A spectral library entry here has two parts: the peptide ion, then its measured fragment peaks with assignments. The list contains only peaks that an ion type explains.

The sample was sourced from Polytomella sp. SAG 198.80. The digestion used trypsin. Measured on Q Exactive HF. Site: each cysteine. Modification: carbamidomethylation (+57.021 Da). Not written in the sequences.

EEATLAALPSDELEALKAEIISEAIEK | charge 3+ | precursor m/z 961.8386
256.165 11 LAA internal
258.144 11 y2-H2O
259.091 22 b2
276.155 17 y2
300.120 13 PSD internal
312.118 18 b3-H2O
330.129 23 b3
357.213 20 ATLA internal
389.239 20 y3
413.164 55 b4-H2O
429.159 39 PSDE internal
431.178 14 b4
460.275 33 y4
526.247 44 b5-H2O
542.244 49 PSDEL internal
589.314 18 y5
597.286 57 b6-H2O
615.297 15 b6
668.319 42 b7-H2O
671.287 60 PSDELE internal
676.350 80 y6
686.329 15 b7
789.428 46 y7
893.490 49 y16++
902.509 54 y8
983.485 19 b10
1031.547 78 y9
1034.042 26 y19-H2O++
1043.048 999 y19++
1084.579 34 y10-H2O
1099.592 199 y20++
1102.594 268 y10
1135.104 120 y21++
1170.624 151 y22++
1230.689 295 y11
1268.677 43 y24-H2O++
1295.687 126 b25-H2O++
1343.771 182 y12
1414.801 239 y13
1543.842 137 y14
2085.073 180 y19
Estimated confidence: 0.99

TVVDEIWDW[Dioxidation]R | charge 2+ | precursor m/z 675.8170
159.091 23 Imm-W
173.128 156 a2
175.119 52 y1
201.123 99 b2
245.075 14 DE internal
344.145 31 VDE internal
358.160 14 DEI internal
376.161 62 y2-NH3
393.187 196 y2
429.214 18 EIW internal
508.215 47 y3
694.290 251 y4
807.372 342 y5
918.419 101 y6-H2O
936.413 383 y6
1051.448 656 y7
1150.513 999 y8
Estimated confidence: 0.90